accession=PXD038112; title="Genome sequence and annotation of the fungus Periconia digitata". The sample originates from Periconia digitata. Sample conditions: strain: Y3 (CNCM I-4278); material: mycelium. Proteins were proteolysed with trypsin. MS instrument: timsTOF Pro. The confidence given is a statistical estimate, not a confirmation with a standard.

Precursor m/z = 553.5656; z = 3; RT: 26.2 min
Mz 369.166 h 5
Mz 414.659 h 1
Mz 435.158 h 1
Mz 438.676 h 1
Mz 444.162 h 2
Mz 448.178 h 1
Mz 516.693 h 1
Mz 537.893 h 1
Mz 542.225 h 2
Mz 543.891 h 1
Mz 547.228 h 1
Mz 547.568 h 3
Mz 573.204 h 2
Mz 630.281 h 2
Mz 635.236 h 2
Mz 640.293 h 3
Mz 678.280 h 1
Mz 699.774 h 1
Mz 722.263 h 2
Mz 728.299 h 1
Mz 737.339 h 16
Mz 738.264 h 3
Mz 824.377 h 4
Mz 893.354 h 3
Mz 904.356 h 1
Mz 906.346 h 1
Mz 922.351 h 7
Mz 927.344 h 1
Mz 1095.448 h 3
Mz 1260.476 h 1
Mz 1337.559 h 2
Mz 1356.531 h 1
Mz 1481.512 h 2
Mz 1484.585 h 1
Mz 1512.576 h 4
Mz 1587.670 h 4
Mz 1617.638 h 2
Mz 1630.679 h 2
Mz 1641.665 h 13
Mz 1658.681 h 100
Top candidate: ASQLLDGPSPSFSGDK, carrying an iron(III) ion in place of three protons (+52.911 Da) at an undetermined site
ID confidence: low, 40%
Neutral mass: 1657.675 Da
Labelled peaks: 547.57 is precursor-H2O+++, 640.29 is y6+, 678.28 is y13-NH3++, 737.34 is y7+, 738.26 is b7+, 824.38 is y8+, 922.35 is b9+, 1484.59 is a15+, 1512.58 is b15+, 1587.67 is y15+, 1658.68 is precursor+